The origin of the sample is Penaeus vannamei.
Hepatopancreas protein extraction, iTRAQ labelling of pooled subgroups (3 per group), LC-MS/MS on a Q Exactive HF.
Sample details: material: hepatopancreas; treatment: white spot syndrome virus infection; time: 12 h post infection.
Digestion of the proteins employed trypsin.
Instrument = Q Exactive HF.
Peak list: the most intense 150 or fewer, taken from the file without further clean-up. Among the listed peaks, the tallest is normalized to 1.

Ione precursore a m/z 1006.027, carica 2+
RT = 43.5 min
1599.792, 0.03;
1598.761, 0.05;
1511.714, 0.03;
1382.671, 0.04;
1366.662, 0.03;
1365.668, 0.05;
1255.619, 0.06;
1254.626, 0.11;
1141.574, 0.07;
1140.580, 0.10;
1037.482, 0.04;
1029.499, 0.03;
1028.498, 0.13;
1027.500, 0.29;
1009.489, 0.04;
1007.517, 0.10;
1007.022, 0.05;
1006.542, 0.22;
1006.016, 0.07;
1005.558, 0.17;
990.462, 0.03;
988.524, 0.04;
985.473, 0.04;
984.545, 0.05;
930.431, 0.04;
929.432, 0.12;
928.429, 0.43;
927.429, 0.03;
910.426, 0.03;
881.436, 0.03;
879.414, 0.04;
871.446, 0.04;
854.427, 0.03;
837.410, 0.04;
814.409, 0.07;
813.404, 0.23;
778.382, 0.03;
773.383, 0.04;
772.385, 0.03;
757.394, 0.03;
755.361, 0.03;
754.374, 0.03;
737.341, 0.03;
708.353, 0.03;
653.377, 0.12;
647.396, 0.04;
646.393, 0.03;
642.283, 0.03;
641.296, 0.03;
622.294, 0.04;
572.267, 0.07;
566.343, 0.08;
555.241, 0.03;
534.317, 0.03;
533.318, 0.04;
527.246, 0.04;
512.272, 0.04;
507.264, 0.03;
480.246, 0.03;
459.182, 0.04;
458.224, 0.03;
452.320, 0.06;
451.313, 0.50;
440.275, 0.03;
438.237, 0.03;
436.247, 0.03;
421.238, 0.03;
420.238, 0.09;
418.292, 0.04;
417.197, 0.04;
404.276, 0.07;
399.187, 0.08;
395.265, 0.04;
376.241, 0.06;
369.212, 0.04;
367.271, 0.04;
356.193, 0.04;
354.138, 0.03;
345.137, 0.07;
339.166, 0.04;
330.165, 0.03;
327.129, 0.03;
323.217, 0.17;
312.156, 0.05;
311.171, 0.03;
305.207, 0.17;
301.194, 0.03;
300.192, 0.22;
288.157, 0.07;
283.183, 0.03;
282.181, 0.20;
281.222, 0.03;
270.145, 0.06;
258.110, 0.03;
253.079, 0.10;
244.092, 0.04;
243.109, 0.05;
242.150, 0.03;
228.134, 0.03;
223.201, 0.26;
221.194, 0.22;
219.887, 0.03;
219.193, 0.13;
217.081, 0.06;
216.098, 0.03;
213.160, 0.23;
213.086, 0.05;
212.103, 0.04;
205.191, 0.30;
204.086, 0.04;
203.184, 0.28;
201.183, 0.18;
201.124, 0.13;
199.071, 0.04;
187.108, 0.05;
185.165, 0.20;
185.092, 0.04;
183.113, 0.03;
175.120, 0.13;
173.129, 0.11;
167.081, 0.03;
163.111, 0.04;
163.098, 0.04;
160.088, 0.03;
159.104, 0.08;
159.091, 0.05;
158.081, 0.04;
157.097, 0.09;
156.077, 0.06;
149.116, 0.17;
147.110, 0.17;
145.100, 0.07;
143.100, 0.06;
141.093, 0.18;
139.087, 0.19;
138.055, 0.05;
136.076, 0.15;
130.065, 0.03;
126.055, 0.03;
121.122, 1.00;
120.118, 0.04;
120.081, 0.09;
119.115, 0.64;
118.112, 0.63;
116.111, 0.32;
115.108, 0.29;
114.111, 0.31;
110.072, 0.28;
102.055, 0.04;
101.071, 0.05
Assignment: LVSLSEQNLVDC[+57.0215]SDK[+304.2054]
Confidence in the match: confident, 99%
Other candidates: n/a
Formula: C77[13C]7H143N22[15N]O31S | Share of listed intensity explained: 53% | Precursor neutral mass: 2010.039 Da | Stretches of unproven order: L1-V2
Fragment annotation:
ion	m/z
reporter ion	121.122
reporter ion	119.115
reporter ion	118.112
y1	451.313
y5	928.429
reporter ion	116.111
reporter ion	114.111
reporter ion	115.108
y6	1027.500
y4	813.404
b2	213.160
b3	300.192
a2	185.165
b3-H2O	282.181
y6 13C	1028.498
y5 13C	929.432
y3	653.377
y8	1254.626
y7	1140.580
y2	566.343
y4 13C	814.409
int SEQ	345.137
int SLS	288.157
y7 13C	1141.574
p^2+	1006.016
int SLS-H2O	270.145
y8 13C	1255.619
y1 13C	452.320
y11	1598.761
Q immonium	101.071
int LSE-H2O	312.156
y9-NH3	1365.668
b9	984.545
E immonium	102.055
y5 13C2	930.431
reporter ion	120.118
b8	871.446
y6-H2O	1009.489
int SEQN	459.182
b4-H2O	395.265
y9	1382.671
int SLSE	417.197
int QNL	356.193
b3 13C	301.194
b3-H2O 13C	283.183
b7	757.394
int LSEQ	458.224
b8-NH3	854.427
int LSE	330.165
y6 13C2	1029.499
y5-H2O	910.426
y10	1511.714
y9-NH3 13C	1366.662
int SEQ-H2O	327.129